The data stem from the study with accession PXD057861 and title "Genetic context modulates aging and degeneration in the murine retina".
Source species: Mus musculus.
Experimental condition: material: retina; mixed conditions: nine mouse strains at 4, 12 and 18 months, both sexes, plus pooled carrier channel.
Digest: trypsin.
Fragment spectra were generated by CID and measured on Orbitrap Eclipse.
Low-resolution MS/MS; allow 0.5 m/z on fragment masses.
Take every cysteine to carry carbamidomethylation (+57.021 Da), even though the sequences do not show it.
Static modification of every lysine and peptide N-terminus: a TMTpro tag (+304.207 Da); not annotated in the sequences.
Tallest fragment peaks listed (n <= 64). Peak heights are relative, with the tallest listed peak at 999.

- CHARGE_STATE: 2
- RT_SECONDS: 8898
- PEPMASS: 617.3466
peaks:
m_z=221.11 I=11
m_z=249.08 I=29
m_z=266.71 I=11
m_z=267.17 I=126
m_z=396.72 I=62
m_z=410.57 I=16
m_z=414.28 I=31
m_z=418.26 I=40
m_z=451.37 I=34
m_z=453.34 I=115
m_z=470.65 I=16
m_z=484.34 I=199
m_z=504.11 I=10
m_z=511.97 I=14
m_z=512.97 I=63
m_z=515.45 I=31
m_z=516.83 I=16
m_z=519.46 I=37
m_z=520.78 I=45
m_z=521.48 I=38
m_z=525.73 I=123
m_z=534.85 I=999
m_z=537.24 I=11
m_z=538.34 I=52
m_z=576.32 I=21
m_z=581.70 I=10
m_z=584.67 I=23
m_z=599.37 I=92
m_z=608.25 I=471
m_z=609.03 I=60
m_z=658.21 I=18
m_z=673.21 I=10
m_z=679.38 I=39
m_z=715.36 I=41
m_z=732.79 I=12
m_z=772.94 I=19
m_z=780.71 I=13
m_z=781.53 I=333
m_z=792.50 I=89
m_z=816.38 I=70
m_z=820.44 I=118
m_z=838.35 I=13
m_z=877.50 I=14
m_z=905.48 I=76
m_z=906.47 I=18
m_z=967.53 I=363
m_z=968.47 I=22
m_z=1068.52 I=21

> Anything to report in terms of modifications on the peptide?
Nope.

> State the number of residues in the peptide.
8 residues in total.

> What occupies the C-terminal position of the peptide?
Phenylalanine [F].

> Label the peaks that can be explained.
{"y2 +TF": 267.17, "y3 +F": 414.28, "y6 +GPF": 715.36, "y7 +T": 816.38, "b1 +L": 418.26, "b2 +T": 519.46, "b3 +G": 576.32, "b5 +PF": 820.44, "b6 +F": 967.53, "b7 +T": 1068.52, "y2-H2O": 249.08, "a5": 792.50, "p-H2O^2+": 608.25, "b6 13C": 968.47}

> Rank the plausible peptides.
LTGPFFTF (0.99)

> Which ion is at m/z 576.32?
The ion b3 gives the peak at m/z 576.32; it corresponds to the first 3 residues (LTG), charge 1+.

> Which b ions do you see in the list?
b1, b2, b3, b5, b6 and b7.